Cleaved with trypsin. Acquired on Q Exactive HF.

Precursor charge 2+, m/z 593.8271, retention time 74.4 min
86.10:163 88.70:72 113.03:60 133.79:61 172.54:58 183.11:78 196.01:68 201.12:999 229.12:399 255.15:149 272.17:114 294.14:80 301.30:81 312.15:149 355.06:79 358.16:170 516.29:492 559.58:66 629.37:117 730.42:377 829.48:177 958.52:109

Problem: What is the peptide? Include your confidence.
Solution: DIEVTLPFPR
Reliability: 0.99

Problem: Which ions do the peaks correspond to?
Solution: 272.17 y2; 516.29 y4; 629.37 y5; 730.42 y6; 829.48 y7; 958.52 y8; 229.12 b2; 358.16 b3; 255.15 y2-NH3; 201.12 a2; 86.10 L/I immonium

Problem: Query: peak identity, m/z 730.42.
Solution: At m/z 730.42 the ion is y6, which denotes the last 6 residues (TLPFPR), charge 1+.

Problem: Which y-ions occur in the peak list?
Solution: y2, y4, y5, y6, y7 and y8.

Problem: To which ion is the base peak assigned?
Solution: The identity of the m/z 201.12 peak is a2: the first 2 residues (DI), charge 1+, minus CO.

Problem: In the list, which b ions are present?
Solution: b2 and b3.